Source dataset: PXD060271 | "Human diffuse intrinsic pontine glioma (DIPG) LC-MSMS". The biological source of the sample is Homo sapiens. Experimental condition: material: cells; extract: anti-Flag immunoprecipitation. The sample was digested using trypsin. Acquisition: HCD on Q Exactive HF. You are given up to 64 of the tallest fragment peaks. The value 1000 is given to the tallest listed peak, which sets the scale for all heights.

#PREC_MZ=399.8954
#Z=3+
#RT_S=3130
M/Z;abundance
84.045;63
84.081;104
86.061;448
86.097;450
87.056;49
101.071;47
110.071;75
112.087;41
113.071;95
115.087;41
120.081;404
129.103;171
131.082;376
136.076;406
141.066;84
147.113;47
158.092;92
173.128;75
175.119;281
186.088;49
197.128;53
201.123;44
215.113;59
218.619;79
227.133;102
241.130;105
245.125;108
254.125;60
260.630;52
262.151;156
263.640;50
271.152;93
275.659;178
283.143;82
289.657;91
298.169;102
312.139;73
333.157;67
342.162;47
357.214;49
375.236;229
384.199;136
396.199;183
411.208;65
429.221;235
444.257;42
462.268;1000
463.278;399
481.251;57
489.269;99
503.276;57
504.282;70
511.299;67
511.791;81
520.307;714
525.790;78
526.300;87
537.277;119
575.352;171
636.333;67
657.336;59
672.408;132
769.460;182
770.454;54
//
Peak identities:
| m/z | ion |
|---|---|
| 175.119 | y1 |
| 262.151 | y2 |
| 375.236 | y3 |
| 462.268 | y4 |
| 575.352 | y5 |
| 672.408 | y6 |
| 769.460 | y7 |
| 463.278 | y8²⁺ |
| 520.307 | y9²⁺ |
| 429.221 | b3 |
| 215.113 | b3²⁺ |
| 263.640 | b4²⁺ |
| 158.092 | y1-NH3 |
| 444.257 | y4-H2O |
| 511.299 | y9-H2O²⁺ |
| 511.791 | y9-NH3²⁺ |
| 411.208 | b3-H2O |
| 503.276 | b9-H2O²⁺ |
| 131.082 | a1 |
| 245.125 | a2 |
| 173.128 | internal LS-CO |
| 201.123 | internal LS |
| 271.152 | internal NR |
| 86.097 | immonium L/I |
| 87.056 | immonium N |
| 112.087 | immonium R-NH3 |
Likeliest peptide: [Carbamidomethyl]-TNRPPLSLSR
Confidence in the match: 90%
Other possibilities: none
Modifications: carbamidomethylation on the N-terminus | Monoisotopic mass: 1196.6626 Da | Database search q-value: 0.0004 | Protein's organism: Homo sapiens | Residues the ladder does not order: none